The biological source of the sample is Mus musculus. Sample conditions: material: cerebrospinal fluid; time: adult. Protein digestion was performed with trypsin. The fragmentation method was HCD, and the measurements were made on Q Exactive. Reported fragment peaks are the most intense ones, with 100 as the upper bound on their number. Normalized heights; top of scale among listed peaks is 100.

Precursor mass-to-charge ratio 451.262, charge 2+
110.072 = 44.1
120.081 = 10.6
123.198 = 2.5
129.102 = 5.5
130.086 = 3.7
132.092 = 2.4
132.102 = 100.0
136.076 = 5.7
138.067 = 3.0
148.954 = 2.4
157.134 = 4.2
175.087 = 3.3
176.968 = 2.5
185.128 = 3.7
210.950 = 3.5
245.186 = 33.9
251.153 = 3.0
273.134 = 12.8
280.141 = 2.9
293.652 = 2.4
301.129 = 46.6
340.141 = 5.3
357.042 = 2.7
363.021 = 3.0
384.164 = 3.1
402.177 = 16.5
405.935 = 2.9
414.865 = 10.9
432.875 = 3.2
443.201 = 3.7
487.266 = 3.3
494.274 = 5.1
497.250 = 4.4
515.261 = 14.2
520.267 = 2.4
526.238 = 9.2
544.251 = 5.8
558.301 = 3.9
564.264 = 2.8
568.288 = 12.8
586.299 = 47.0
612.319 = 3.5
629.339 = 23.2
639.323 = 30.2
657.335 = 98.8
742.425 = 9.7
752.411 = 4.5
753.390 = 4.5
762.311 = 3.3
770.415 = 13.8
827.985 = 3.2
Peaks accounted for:
imm(H)	110.072
y1	132.102
imm(Y)	136.076
internal-IA-CO	157.134
internal-IA	185.128
y2	245.186
a2	273.134
b5++	293.652
b2	301.129
b3-H2O	384.164
b3	402.177
a4	487.266
b4-H2O	497.250
b4	515.261
a5	558.301
b5-H2O	568.288
b5	586.299
a6	629.339
b6-H2O	639.323
b6	657.335
a7	742.425
b7-H2O	752.411
b7	770.415
Candidates:
- HYTIAALL [confident, 99%]
Mods: none
Chemical formula: C43H68N10O11
Calculated mass: 900.5069 Da
Matched intensity: 82%
Bonds covered: 6 of 7
Neutral mass: 900.509 Da
Termini: one end was not made by the enzyme
Order taken from the database: H1-Y2